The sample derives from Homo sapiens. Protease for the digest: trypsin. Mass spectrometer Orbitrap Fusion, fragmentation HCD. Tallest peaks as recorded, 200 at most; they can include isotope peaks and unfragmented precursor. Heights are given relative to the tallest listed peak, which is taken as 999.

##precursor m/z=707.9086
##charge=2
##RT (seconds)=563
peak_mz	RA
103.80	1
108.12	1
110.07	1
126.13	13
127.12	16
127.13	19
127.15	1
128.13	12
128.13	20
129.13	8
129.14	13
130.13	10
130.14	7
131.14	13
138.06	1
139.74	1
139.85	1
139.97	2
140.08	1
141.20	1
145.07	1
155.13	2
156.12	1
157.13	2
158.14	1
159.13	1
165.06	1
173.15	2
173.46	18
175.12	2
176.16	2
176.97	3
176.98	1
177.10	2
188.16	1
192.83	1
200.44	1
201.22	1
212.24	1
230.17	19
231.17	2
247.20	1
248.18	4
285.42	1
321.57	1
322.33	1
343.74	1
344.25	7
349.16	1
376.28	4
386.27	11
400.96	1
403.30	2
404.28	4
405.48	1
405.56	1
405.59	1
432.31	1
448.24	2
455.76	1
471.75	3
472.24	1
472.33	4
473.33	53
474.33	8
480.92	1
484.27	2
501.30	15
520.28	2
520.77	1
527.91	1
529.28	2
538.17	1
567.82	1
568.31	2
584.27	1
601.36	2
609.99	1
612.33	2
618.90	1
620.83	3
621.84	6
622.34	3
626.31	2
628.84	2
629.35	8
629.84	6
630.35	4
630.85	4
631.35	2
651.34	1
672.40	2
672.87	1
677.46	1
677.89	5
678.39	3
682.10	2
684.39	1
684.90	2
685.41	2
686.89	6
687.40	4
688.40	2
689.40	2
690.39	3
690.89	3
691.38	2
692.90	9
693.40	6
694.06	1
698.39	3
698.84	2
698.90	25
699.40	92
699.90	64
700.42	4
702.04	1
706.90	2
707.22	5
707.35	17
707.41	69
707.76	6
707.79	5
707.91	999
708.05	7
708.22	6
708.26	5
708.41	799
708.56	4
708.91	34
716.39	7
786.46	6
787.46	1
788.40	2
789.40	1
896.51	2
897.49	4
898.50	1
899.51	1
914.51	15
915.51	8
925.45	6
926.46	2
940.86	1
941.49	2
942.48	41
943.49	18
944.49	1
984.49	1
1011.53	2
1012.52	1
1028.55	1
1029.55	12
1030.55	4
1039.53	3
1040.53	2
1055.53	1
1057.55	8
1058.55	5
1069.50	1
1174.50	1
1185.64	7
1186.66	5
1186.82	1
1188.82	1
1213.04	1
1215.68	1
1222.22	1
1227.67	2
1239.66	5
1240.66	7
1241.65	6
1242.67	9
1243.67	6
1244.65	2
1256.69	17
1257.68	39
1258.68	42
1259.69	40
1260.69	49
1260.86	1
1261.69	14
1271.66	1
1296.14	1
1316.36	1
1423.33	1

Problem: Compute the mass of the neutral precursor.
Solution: 1413.803 Da. Working: subtract the proton mass 1.00728 from the m/z, then multiply by 2.

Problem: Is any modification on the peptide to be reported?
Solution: Yes, report a TMT 6/10/11-plex tag on the N-terminus and a TMT 6/10/11-plex tag on K8.

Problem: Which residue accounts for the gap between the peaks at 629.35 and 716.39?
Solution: The gap is 87.04, which matches serine (S), residue mass 87.03.

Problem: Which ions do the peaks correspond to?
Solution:
y1	376.28
y2	473.33
y5	786.46
y6	914.51
y7	1029.55
b1	386.27
b2	501.30
b3	629.35
b4	716.39
b6	942.48
b6 2+	471.75
b7	1039.53
b7 2+	520.28
y6-H2O	896.51
y6-NH3	897.49
y7-H2O	1011.53
y7-NH3	1012.52
b2-NH3	484.27
b3-NH3	612.33
b6-NH3	925.45
a3	601.36
a4	688.40
precursor-H2O 2+	698.90
precursor-NH3 2+	699.40
precursor 2+	707.91
whole tag	230.17
reporter	126.13
reporter	127.12
reporter	127.13
reporter	128.13
reporter	128.13
reporter	129.13
reporter	129.14
reporter	130.13
reporter	130.14
reporter	131.14
whole tag 13C	231.17
b6 2+ 13C	472.24
y2 13C	474.33
b7 2+ 13C	520.77
b3 13C	630.35
b3 13C2	631.35
precursor-NH3 2+ 13C	699.90
y5 13C	787.46
y6 13C	915.51
b6-NH3 13C	926.46
b6 13C	943.49
b6 13C2	944.49
y7 13C	1030.55
b7 13C	1040.53

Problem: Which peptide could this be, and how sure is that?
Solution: (tmt)-RDQSPEPK(tmt), probability 0.99